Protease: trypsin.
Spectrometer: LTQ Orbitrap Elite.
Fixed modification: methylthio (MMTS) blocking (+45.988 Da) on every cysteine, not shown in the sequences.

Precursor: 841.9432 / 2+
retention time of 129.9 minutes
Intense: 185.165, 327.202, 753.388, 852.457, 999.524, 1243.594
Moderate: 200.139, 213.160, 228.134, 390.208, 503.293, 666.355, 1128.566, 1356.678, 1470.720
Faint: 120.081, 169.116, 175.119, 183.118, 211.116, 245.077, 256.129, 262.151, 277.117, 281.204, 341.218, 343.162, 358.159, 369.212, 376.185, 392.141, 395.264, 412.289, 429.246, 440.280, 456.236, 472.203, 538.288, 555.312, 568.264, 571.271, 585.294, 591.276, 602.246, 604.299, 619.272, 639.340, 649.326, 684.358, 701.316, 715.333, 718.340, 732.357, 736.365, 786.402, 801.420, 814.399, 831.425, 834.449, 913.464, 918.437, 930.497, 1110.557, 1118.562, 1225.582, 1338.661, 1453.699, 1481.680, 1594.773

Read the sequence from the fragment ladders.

Precursor m/z 841.9432, charge 2+, neutral mass 1681.872 Da.

y ladder as read from the C-terminus, with water plus a proton (19.018) as the base:
y1 175.119: +156.101 = R
y2 262.151: +87.032 = S
y3 390.208: +128.057 = Q
y4 503.293: +113.085 = L/I
y5 666.355: +163.062 = Y
y6 753.388: +87.033 = S
y7 852.457: +99.069 = V
y8 999.524: +147.067 = F
y9 1128.566: +129.042 = E
y10 1243.594: +115.028 = D
y11 1356.678: +113.084 = L/I
y12 1470.720: +114.042 = N
Remaining mass between the last y ion and MH+: 212.16 = perhaps L/I + V (order unknown)

b series (read from the N-terminus; start 1.007, a proton):
b2 213.160: +212.153 = perhaps L/I + V (order unknown)
b3 327.202: +114.042 = N
b5 555.312: +228.110 = perhaps D + L/I, or E + V, or M + P (order unknown)
b6 684.358: +129.046 = E
b7 831.425: +147.067 = F
b8 930.497: +99.072 = V

What the steps support is [212.153 Da]NLDEFVSYLQSR; they leave the rest open. Any L could be I.

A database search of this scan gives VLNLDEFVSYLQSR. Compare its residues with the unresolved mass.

VL weighs 212.152, for the gap of 212.153.
Total: 1681.868 Da calculated, 1681.872 Da from the precursor.

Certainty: 99%
Peaks accounted for:
175.12,y1
262.15,y2
390.21,y3
503.29,y4
666.36,y5
753.39,y6
852.46,y7
999.52,y8
1128.57,y9
1243.59,y10
1356.68,y11
1470.72,y12
213.16,b2
327.20,b3
555.31,b5
684.36,b6
831.43,b7
930.50,b8
649.33,y5-NH3
736.37,y6-NH3
834.45,y7-H2O
1110.56,y9-H2O
1225.58,y10-H2O
1338.66,y11-H2O
1453.70,y12-NH3
538.29,b5-NH3
814.40,b7-NH3
913.46,b8-NH3
185.17,a2
200.14,internal-LN-CO
228.13,internal-LN
245.08,internal-DE
277.12,internal-EF
341.22,internal-LNL
343.16,internal-NLD
358.16,internal-LDE
376.19,internal-EFV
472.20,internal-NLDE
120.08,imm(F)